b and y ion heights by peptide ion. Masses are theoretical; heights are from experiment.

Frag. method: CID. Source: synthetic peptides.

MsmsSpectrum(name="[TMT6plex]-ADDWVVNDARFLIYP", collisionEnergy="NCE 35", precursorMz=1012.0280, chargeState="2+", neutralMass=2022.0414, mz_values=[416.234, 531.261, 686.346, 717.341, 759.881, 808.472, 816.409, 861.928, 872.965, 879.509, 915.477, 954.496, 994.536, 1029.520, 1108.579, 1144.547, 1207.647, 1215.584, 1306.715, 1492.795, 1607.822, 1744.922], intensity_values=[70, 210, 90, 50, 70, 60, 390, 60, 619, 470, 110, 999, 230, 10, 20, 310, 40, 30, 20, 160, 50, 20], label=["b2", "b3", "b10++", "b4", "b11++", "y6", "b5", "y14++", "b13++", "y7", "b6", "b14++", "y8", "b7", "y9", "b8", "y10", "b9", "y11", "y12", "y13", "b13"])

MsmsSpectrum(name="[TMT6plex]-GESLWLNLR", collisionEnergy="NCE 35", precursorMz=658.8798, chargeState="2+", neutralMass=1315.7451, mz_values=[287.192, 288.203, 402.246, 416.234, 503.266, 515.330, 616.350, 701.409, 802.430, 814.493, 901.525, 915.514, 1029.557, 1030.568, 1142.641], intensity_values=[60, 60, 100, 460, 180, 230, 769, 270, 999, 120, 559, 579, 480, 490, 320], label=["b1", "y2", "y3", "b2", "b3", "y4", "b4", "y5", "b5", "y6", "y7", "b6", "b7", "y8", "b8"])

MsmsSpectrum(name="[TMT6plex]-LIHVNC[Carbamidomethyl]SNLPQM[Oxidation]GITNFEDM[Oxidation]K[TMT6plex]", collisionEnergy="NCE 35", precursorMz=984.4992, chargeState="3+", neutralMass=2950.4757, mz_values=[297.202, 343.254, 346.736, 376.276, 403.758, 456.338, 457.728, 483.773, 523.311, 527.289, 565.273, 584.311, 593.397, 638.338, 640.853, 650.326, 689.379, 692.466, 723.844, 753.408, 767.381, 787.873, 806.509, 826.926, 836.400, 855.437, 892.942, 911.979, 914.449, 949.963, 966.539, 1019.524, 1028.492, 1053.571, 1073.495, 1093.058, 1129.540, 1130.516, 1157.580, 1167.614, 1180.050, 1215.093, 1242.624, 1248.580, 1280.698, 1288.611, 1299.645, 1446.681, 1505.810, 1574.739, 1671.792], intensity_values=[10, 30, 10, 70, 40, 80, 30, 40, 130, 30, 30, 250, 120, 80, 509, 20, 30, 140, 30, 160, 160, 70, 80, 70, 999, 220, 170, 350, 180, 40, 70, 110, 180, 30, 10, 130, 430, 360, 80, 150, 10, 90, 40, 30, 859, 40, 160, 40, 30, 10, 110], label=["b3++", "b1", "b4++", "y1", "b5++", "b2", "y5++", "b6++", "y2", "b7++", "y7++", "b8++", "b3", "y3", "b9++", "y9++", "b10++", "b4", "y10++", "b11++", "y4", "y11++", "b5", "b12++", "y12++", "b13++", "y13++", "b14++", "y5", "y14++", "b6", "b16++", "y6", "b7", "y16++", "b17++", "y7", "y17++", "b18++", "b8", "y18++", "b19++", "y8", "y19++", "b9", "b20++", "y9", "y10", "b11", "y11", "y12"])

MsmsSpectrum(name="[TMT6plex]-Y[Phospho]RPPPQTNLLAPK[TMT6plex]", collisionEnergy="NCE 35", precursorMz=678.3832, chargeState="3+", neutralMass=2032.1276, mz_values=[272.686, 315.154, 329.228, 376.276, 412.207, 460.733, 473.200, 524.763, 544.366, 557.345, 575.286, 605.871, 629.301, 632.308, 654.398, 657.450, 688.850, 702.924, 726.354, 745.392, 770.534, 780.910, 823.406, 829.437, 884.577, 920.459, 985.624, 1048.518, 1149.566, 1404.841], intensity_values=[20, 30, 20, 370, 30, 40, 999, 310, 420, 50, 140, 50, 280, 430, 90, 589, 400, 190, 20, 699, 100, 779, 20, 130, 110, 10, 90, 20, 10, 10], label=["y3++", "b2++", "y4++", "y1", "b4++", "b5++", "b1", "b6++", "y3", "y8++", "b7++", "y9++", "b2", "b8++", "y10++", "y4", "b9++", "y11++", "b3", "b10++", "y5", "b11++", "b4", "b12++", "y6", "b5", "y7", "b6", "b7", "y11"])

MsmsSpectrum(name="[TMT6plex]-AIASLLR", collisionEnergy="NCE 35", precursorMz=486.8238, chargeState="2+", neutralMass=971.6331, mz_values=[175.119, 288.203, 301.207, 401.287, 414.291, 559.356, 572.361, 672.440, 685.445, 798.529], intensity_values=[430, 30, 240, 20, 270, 230, 420, 330, 999, 629], label=["y1", "y2", "b1", "y3", "b2", "y5", "b4", "y6", "b5", "b6"])

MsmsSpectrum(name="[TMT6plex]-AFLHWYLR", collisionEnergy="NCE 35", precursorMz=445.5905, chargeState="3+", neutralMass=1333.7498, mz_values=[175.119, 288.203, 301.207, 319.176, 349.713, 387.706, 448.276, 451.266, 517.782, 524.284, 561.360, 580.826, 637.346, 698.419, 774.405], intensity_values=[50, 60, 60, 20, 460, 300, 30, 260, 10, 100, 999, 40, 999, 170, 40], label=["y1", "y2", "b1", "y4++", "b4++", "y5++", "b2", "y3", "y7++", "b6++", "b3", "b7++", "y4", "b4", "y5"])

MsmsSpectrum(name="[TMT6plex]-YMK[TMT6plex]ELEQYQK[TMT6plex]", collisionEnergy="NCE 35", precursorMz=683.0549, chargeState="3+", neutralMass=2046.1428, mz_values=[376.276, 504.334, 505.791, 562.333, 626.854, 667.398, 690.883, 762.445, 772.415, 795.456, 827.966, 836.444, 924.499, 1037.583], intensity_values=[222, 222, 555, 444, 999, 333, 444, 111, 333, 333, 333, 333, 222, 222], label=["y1", "y2", "b4++", "b5++", "b6++", "y3", "b7++", "y8++", "b8++", "y4", "y9++", "b9++", "y5", "y6"])